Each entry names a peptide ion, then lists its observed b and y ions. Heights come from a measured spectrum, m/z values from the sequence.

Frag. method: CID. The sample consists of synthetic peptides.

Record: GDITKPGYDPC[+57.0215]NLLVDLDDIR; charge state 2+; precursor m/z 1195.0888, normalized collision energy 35
387.1874 6 b4
403.2299 3 y3
515.2824 2 b5
518.2569 1 y4
612.3351 2 b6
631.3409 16 y5
746.3679 10 y6
832.4199 3 b8
845.4363 4 y7
889.4249 1 y15²⁺
937.9513 6 y16²⁺
947.4469 54 b9
958.5204 4 y8
993.9775 2 b18²⁺
1001.9988 10 y17²⁺
1052.5226 5 y18²⁺
1071.6045 3 y9
1109.0646 41 y19²⁺
1166.5781 3 y20²⁺
1185.6473 3 y10
1318.5732 1 b12
1431.6573 3 b13
1442.7308 100 y12
1544.7413 2 b14
1557.7577 7 y13
1643.8098 5 b15
1720.8210 2 y14
1758.8367 13 b16
1777.8425 2 y15
1871.9208 1 b17
1874.8953 43 y16
1986.9478 4 b18

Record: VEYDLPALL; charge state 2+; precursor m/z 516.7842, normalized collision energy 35
229.1183 2 b2
245.1860 6 y2
316.2231 3 y3
392.1816 2 b3
413.2758 82 y4
507.2086 55 b4
526.3599 4 y5
620.2926 100 b5
641.3868 2 y6
717.3454 2 b6
788.3825 20 b7
804.4502 3 y7
901.4666 48 b8

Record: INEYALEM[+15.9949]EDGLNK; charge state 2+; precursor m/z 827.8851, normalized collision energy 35
261.1557 14 y2
357.1768 17 b3
374.2398 9 y3
411.6867 3 y7²⁺
431.2613 34 y4
476.2080 2 y8²⁺
520.2402 19 b4
532.7501 3 y9²⁺
546.2882 41 y5
568.2686 5 y10²⁺
591.2773 41 b5
649.8003 7 y11²⁺
675.3308 36 y6
704.3614 31 b6
714.3216 29 y12²⁺
771.3430 31 y13²⁺
822.3662 19 y7
833.4039 3 b7
951.4088 100 y8
980.4393 19 b8
1064.4928 91 y9
1109.4819 19 b9
1135.5299 71 y10
1224.5089 29 b10
1281.5304 12 b11
1298.5933 34 y11
1394.6144 31 b12
1427.6359 16 y12
1508.6573 17 b13

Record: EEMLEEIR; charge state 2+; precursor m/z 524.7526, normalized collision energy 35
175.1190 14 y1
259.0925 7 b2
288.2030 30 y2
330.1898 1 y5²⁺
390.1329 3 b3
395.7100 20 y6²⁺
417.2456 74 y3
503.2170 5 b4
546.2882 100 y4
632.2596 2 b5
659.3723 31 y5
761.3022 3 b6
790.4128 14 y6
874.3863 2 b7
919.4553 1 y7

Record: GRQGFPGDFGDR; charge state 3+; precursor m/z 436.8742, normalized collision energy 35
175.1190 2 y1
214.1299 2 b2
247.6215 5 y4²⁺
273.6428 16 b5²⁺
290.1459 1 y2
305.1350 3 y5²⁺
322.1692 23 b6²⁺
342.1884 6 b3
347.1674 20 y3
350.6799 14 b7²⁺
382.1721 100 y7²⁺
399.2099 4 b4
408.1934 26 b8²⁺
455.7063 3 y8²⁺
481.7276 25 b9²⁺
494.2358 18 y4
510.2383 2 b10²⁺
546.2783 78 b5
548.2463 11 y10²⁺
609.2627 11 y5
626.2969 1 y11²⁺
666.2842 12 y6
700.3525 2 b7
763.3369 18 y7
815.3795 2 b8

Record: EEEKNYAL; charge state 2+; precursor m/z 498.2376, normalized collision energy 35
203.1390 19 y2
259.0925 5 b2
366.2024 12 y3
369.1951 7 y6²⁺
388.1351 21 b3
397.1718 5 b6²⁺
432.6903 36 b7²⁺
433.7163 2 y7²⁺
480.2453 100 y4
608.3402 10 y5
630.2729 5 b5
737.3828 14 y6
793.3363 3 b6
864.3734 26 b7

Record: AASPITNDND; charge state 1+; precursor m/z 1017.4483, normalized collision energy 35
440.2504 2 b5
541.2980 7 b6
578.2053 33 y5
655.3409 9 b7
770.3679 21 b8
788.3421 100 y7
875.3741 64 y8
884.4108 47 b9

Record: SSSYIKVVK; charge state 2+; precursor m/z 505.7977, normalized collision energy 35
147.1128 9 y1
175.0713 10 b2
246.1812 9 y2
262.1034 2 b3
293.7180 1 y5²⁺
345.2496 16 y3
375.2496 14 y6²⁺
383.2107 2 b7²⁺
418.7657 100 y7²⁺
425.1667 6 b4
432.7449 3 b8²⁺
462.2816 48 y8²⁺
473.3446 35 y4
538.2507 9 b5
586.4286 47 y5
666.3457 2 b6
749.4920 45 y6
765.4141 20 b7
836.5240 52 y7
864.4825 37 b8
923.5560 2 y8

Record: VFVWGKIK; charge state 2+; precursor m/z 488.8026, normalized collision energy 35
147.1128 2 y1
247.1441 58 b2
260.1969 3 y2
316.2000 1 y5²⁺
346.2125 12 b3
365.7342 21 y6²⁺
388.2918 4 y3
415.7498 1 b7²⁺
439.2683 32 y7²⁺
445.3133 26 y4
532.2918 5 b4
589.3133 1 b5
631.3926 77 y5
717.4083 3 b6
730.4610 100 y6
830.4923 9 b7
877.5294 6 y7

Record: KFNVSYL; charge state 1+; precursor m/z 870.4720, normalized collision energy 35
276.1707 1 b2
382.1973 2 y3
390.2136 3 b3
481.2657 2 y4
489.2820 24 b4
576.3140 26 b5
595.3086 3 y5
739.3774 100 b6
742.3770 14 y6

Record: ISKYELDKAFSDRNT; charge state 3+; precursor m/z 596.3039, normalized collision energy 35
201.1234 4 b2
311.1658 2 b5²⁺
329.2183 5 b3
370.1721 2 y6²⁺
390.2096 26 y3
405.6907 3 y7²⁺
469.7382 24 y8²⁺
489.2687 10 b8²⁺
492.2816 12 b4
505.2365 11 y4
524.7873 21 b9²⁺
527.2516 10 y9²⁺
583.7936 32 y10²⁺
621.3243 8 b5
641.8375 3 b11²⁺
648.3149 34 y11²⁺
699.3510 10 b12²⁺
729.8466 100 y12²⁺
734.4083 9 b6
739.3369 68 y6
777.4016 9 b13²⁺
793.8941 81 y13²⁺
810.3741 46 y7
834.4230 7 b14²⁺
837.4101 97 y14²⁺
849.4352 24 b7
938.4690 6 y8
977.5302 9 b8
1048.5674 1 b9
1053.4960 2 y9

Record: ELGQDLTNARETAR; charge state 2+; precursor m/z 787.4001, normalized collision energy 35
347.2037 8 y3
459.7412 2 y8²⁺
476.2463 6 y4
516.2833 100 y9²⁺
543.2409 1 b5
573.7968 6 y10²⁺
637.8260 1 y11²⁺
656.3250 1 b6
666.3367 10 y12²⁺
700.3442 2 b13²⁺
703.3846 3 y6
722.8788 53 y13²⁺
757.3727 9 b7
918.4752 2 y8
1031.5592 4 y9
1098.5538 3 b10
1227.5964 7 b11
1328.6440 1 b12
1399.6812 7 b13